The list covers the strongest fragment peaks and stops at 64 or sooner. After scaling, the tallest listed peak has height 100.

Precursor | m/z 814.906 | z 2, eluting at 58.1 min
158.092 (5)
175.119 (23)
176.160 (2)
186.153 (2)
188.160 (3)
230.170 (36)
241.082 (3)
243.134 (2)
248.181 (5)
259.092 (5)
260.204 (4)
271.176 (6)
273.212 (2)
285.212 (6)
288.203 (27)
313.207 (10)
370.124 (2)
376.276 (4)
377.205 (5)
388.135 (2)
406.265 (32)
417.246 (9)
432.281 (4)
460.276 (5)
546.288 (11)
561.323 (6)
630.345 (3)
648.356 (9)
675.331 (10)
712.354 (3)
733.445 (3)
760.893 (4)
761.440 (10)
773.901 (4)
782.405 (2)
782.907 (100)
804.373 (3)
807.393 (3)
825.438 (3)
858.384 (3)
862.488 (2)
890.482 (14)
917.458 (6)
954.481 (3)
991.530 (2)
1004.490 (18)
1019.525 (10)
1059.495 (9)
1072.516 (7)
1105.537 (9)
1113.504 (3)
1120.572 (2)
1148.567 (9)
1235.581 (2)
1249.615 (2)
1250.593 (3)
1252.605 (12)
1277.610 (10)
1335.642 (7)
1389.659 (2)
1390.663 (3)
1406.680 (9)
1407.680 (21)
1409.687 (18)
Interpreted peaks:
- y1 +R, 175.119
- y2 +L, 288.203
- y3 +E, 417.246
- y4 +E, 546.288
- y5 +E, 675.331
- y6 +E, 804.373
- y7 +L, 917.458
- y8 +S, 1004.490
- y9 +T, 1105.537
- y10 +F, 1252.605
- b1 +(tmt)-M(ox), 377.205
- b4 +FTS, 712.354
- b5 +L, 825.438
- b6 +E, 954.481
- y1-NH3, 158.092
- y2-NH3, 271.176
- y10-NH3, 1235.581
- b2-CH4SO, 460.276
- b3-CH4SO, 561.323
- b4-CH4SO, 648.356
- b5-CH4SO, 761.440
- b6-CH4SO, 890.482
- b7-CH4SO, 1019.525
- b8-CH4SO, 1148.567
- b9-CH4SO, 1277.610
- precursor-CH4SO^2+, 782.907
- internal EEE-H2O, 370.124
- internal EEE, 388.135
- whole tag, 230.170
What it could be:
* (tmt)-M(ox)FTSLEEEELR	0.99
Elemental formula: C67[13C]4H114N15[15N]O25S
Calculated mass: 1627.7966 Da
Explained intensity: 65%
Protein match: Limpet, isoform K (Lmpt, Q7KUQ6)

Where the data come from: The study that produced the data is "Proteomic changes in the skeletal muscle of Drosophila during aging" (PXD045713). The sample analysed here came from Drosophila melanogaster. Recorded for this sample: run type: fraction series; strain: w1118; material: thorax (skeletal muscle), male; mixed conditions: age 1 week and 8 weeks; fraction: 15. Peptides were produced with trypsin as the protease. Instrument = Orbitrap Fusion; fragmentation = HCD.